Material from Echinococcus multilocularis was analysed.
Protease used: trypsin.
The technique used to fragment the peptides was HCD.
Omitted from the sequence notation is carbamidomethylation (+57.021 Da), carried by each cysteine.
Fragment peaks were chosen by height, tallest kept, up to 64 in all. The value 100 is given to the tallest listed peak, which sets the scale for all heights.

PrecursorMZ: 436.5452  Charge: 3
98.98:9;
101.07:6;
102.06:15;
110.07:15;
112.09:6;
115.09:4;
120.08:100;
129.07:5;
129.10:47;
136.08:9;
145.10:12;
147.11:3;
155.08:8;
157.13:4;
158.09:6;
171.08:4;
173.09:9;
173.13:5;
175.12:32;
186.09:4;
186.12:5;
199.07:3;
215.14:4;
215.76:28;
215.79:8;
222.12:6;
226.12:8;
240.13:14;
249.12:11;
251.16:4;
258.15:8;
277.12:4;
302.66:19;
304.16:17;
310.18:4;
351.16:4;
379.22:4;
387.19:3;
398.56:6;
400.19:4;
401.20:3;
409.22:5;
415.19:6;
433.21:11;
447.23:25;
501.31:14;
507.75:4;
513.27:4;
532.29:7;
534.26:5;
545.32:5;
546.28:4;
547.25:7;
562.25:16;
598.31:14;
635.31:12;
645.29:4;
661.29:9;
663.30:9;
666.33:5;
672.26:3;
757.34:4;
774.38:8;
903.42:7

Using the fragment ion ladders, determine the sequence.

The precursor appears at m/z 436.5452 with charge 3+; its neutral mass is 1306.614 Da.

y ions, from the C-terminus, starting at water plus a proton (19.018):
y1 175.12: +156.10 = R
y2 304.16: +129.04 = E
y3 433.21: +129.05 = E
y4 547.25: +114.04 = N
y5 661.29: +114.04 = N
y6 774.38: +113.09 = L/I
y7 903.42: +129.04 = E
Difference between MH+ and the last y ion: 404.20 = an unassigned stretch

b fragments, read from the N-terminus, starting with one proton (1.007):
b2 277.12: +276.11 = a mass that would fit E + F
b4 534.26: +257.14 = a mass that would fit E + K, or R + T

b 277.12 plus y 903.42 differs from the neutral mass plus two protons by 128.09 = K

The steps fix {276.11}KELNNEER, where a mass stands for residues that they leave open. L is written for L/I.

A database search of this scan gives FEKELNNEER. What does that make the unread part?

276.11 Da is FE, whose residues add up to 276.111.
Peptide mass: 1306.615 Da (calculated).

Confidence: 99%
Peak assignments: Imm-E = 102.06, Imm-R-NH3 = 112.09, Imm-F = 120.08, y1-NH3 = 158.09, y1 = 175.12, a2 = 249.12, b2 = 277.12, y2 = 304.16, y3-H2O = 415.19, y3 = 433.21, y8-NH3++ = 507.75, b4 = 534.26, y4 = 547.25, y5 = 661.29, y6 = 774.38, y7 = 903.42